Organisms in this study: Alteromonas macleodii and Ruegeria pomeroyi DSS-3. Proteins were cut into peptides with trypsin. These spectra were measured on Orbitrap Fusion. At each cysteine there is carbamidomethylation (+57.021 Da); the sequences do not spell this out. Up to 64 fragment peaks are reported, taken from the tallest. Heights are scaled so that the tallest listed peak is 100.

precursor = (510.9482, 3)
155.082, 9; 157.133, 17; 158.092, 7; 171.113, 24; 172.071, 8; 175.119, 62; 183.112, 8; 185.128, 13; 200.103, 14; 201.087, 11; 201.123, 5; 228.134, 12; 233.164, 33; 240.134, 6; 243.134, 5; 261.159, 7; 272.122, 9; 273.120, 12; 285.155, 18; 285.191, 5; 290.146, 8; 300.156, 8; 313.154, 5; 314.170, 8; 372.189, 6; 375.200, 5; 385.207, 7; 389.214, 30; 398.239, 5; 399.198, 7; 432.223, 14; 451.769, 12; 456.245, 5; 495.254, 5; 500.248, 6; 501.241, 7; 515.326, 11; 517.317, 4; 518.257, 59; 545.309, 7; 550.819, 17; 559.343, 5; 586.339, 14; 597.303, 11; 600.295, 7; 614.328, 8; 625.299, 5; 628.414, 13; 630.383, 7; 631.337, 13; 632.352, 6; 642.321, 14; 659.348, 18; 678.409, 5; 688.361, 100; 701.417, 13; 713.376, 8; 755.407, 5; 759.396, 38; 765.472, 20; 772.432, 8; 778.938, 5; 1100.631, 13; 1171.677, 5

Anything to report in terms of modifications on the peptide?
No modification to report.

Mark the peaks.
[(157.133, "internal-LA-CO"), (158.092, "y1-NH3"), (172.071, "internal-NG"), (175.119, "y1"), (185.128, "internal-LA"), (233.164, "a2"), (243.134, "internal-IE"), (261.159, "b2"), (273.120, "y2-NH3"), (285.155, "internal-ING"), (290.146, "y2"), (300.156, "internal-GIE"), (372.189, "y3-NH3"), (375.200, "b3"), (389.214, "y3"), (398.239, "internal-INGL"), (399.198, "internal-NGLN"), (432.223, "b4"), (500.248, "y4-H2O"), (518.257, "y4"), (545.309, "b5"), (631.337, "y5"), (642.321, "b6-NH3"), (659.348, "b6"), (688.361, "y6"), (755.407, "b7-NH3"), (759.396, "y7"), (772.432, "b7")]

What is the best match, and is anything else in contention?
FINGLNLAGIEVDR, probability 99%
Probably co-isolated: GLGAALAEALAPTHHIVAVAR (4+, m/z 510.29): b2 171.113, b3 228.134, y5 515.326, y6 628.414, y7 765.472, y10 1100.631